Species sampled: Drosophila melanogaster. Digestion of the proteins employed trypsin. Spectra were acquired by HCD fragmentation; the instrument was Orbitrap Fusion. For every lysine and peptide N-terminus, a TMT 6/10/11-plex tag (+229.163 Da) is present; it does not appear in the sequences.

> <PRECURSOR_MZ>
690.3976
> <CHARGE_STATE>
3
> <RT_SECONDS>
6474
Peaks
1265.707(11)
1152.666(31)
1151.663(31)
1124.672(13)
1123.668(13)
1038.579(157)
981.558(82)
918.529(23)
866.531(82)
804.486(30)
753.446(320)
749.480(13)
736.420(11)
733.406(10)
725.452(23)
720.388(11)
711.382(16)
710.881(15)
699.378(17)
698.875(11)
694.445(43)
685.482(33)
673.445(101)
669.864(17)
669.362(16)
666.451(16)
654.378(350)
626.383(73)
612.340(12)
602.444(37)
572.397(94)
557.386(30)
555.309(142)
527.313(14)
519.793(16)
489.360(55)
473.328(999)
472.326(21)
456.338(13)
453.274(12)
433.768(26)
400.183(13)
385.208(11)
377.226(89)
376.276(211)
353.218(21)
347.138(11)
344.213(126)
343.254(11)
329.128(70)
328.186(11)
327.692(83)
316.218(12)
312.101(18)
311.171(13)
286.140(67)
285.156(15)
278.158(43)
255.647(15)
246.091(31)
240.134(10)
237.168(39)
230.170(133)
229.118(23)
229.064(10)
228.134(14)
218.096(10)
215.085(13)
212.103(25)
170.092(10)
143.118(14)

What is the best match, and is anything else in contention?
NPNVVLDGLNMTVPK (prob. 99%)

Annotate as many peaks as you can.
212.103 is PN internal, 218.096 is NM-CO internal, 228.134 is LN internal, 229.118 is LD internal, 230.170 is whole tag, 237.168 is y2^2+, 246.091 is NM internal, 285.156 is GLN internal, 286.140 is LDG internal, 311.171 is PNV internal, 316.218 is a1, 328.186 is VLD internal, 329.128 is NMT-H2O internal, 344.213 is b1, 347.138 is NMT internal, 376.276 is y1, 385.208 is VLDG internal, 400.183 is DGLN internal, 473.328 is y2, 527.313 is a3, 555.309 is b3, 572.397 is y3, 626.383 is a4, 654.378 is b4, 673.445 is y4, 725.452 is a5, 736.420 is b5-NH3, 753.446 is b5, 804.486 is y5, 866.531 is b6, 918.529 is y6, 981.558 is b7, 1038.579 is b8, 1123.668 is a9, 1124.672 is a9 isotope, 1151.663 is b9, 1152.666 is b9 isotope, 1265.707 is b10